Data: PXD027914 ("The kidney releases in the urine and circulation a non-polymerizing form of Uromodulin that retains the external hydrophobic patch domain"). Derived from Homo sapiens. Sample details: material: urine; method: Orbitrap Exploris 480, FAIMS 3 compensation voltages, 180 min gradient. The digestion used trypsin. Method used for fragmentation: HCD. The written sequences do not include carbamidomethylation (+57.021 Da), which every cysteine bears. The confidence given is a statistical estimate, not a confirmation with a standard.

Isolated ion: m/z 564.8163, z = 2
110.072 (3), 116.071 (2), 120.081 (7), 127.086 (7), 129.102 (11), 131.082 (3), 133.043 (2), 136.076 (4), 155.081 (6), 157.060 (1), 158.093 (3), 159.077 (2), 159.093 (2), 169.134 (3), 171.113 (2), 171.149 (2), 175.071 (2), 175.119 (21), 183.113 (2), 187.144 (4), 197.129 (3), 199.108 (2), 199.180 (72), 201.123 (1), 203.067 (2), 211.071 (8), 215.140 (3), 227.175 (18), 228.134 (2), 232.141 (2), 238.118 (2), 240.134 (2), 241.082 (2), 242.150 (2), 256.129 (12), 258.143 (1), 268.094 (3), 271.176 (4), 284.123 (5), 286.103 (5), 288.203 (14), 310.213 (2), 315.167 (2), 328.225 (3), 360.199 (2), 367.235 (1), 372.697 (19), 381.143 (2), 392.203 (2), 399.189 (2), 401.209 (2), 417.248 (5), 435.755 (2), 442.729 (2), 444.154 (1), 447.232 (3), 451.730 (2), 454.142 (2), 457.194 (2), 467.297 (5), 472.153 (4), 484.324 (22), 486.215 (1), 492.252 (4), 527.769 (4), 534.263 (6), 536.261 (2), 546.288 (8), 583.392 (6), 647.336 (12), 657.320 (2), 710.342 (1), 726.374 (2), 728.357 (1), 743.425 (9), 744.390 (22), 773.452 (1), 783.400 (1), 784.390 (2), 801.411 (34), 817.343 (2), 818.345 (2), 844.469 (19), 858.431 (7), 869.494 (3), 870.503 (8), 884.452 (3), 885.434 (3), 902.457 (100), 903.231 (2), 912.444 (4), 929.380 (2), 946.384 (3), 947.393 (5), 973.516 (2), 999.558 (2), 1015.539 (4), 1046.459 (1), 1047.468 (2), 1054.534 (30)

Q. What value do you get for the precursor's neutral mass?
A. By the relation M = (m/z − 1.00728) × 2, M is 1127.618 Da.

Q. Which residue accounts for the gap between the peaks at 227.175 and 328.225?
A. That is a gap of 101.050, so it matches threonine (T) (residue mass 101.048).

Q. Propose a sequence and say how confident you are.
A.
- LITGPTEEIR: confident, 99%

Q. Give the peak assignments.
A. 127.086: internal GP-CO, 131.082: internal TG-CO, 155.081: internal GP, 158.093: y1-NH3, 159.077: internal TG, 171.113: internal PT-CO, 175.119: y1, 187.144: internal IT-CO, 197.129: internal IT-H2O, 199.108: internal PT, 199.180: a2, 215.140: internal IT, 227.175: b2, 238.118: internal TGP-H2O, 256.129: internal TGP, 271.176: y2-NH3, 288.203: y2, 310.213: b3-H2O, 315.167: y5-H2O^2, 328.225: b3, 367.235: b4-H2O, 372.697: y6^2, 392.203: y7-H2O^2, 401.209: y7^2, 417.248: y3, 442.729: y8-H2O^2, 451.730: y8^2, 457.194: internal PTEE, 546.288: y4, 647.336: y5, 726.374: y6-H2O, 744.390: y6, 783.400: y7-H2O, 784.390: y7-NH3, 801.411: y7, 884.452: y8-H2O, 885.434: y8-NH3, 902.457: y8, 1015.539: y9

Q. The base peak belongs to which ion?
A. Assignment for m/z 902.457: y8, i.e. the last 8 residues (TGPTEEIR), charge 1+.

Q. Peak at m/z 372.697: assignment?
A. Peak m/z 372.697 -> y6^2: the last 6 residues (PTEEIR), charge 2+.

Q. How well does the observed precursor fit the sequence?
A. Theoretical m/z 564.8166; mass error -0.5 ppm.

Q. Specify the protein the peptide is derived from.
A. Napsin-A (NAPSA, O96009), residues 288 to 297.